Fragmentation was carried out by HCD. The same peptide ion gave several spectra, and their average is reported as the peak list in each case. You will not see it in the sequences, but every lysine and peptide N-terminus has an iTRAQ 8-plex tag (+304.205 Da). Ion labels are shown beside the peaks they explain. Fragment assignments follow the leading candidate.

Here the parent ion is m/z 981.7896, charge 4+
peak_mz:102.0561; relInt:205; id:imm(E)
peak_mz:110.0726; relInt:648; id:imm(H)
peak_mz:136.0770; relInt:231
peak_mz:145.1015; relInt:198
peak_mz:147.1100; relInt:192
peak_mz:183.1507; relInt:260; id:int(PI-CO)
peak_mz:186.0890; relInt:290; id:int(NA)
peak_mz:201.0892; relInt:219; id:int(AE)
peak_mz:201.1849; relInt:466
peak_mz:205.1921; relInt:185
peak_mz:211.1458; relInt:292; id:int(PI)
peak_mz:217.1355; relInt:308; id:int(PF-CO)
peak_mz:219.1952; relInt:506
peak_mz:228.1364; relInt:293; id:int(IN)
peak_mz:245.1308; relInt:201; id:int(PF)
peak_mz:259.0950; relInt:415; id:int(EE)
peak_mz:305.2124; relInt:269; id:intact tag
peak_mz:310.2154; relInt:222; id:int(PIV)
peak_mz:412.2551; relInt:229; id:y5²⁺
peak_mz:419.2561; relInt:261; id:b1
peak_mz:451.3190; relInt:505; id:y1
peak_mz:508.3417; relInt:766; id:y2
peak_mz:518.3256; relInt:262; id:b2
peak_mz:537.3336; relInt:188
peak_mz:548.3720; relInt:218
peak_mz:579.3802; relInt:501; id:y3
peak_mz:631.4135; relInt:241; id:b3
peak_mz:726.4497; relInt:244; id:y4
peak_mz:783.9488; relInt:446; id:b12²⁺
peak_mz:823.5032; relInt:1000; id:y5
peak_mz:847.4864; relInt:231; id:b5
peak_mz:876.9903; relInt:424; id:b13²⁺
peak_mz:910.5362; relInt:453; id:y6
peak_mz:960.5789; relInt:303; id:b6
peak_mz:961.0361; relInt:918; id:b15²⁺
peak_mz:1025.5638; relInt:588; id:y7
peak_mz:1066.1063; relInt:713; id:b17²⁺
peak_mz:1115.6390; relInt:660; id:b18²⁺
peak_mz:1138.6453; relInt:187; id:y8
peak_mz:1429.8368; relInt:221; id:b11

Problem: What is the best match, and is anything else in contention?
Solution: NVISELLAEGVHWPAPIVINAEEIDSPFAGK
Confidence: 0.99

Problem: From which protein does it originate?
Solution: DNA ligase (ligA, P15042), residues 571 to 601.

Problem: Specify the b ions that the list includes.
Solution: b1, b2, b3, b5, b6, b11, b12, b13, b15, b17 and b18.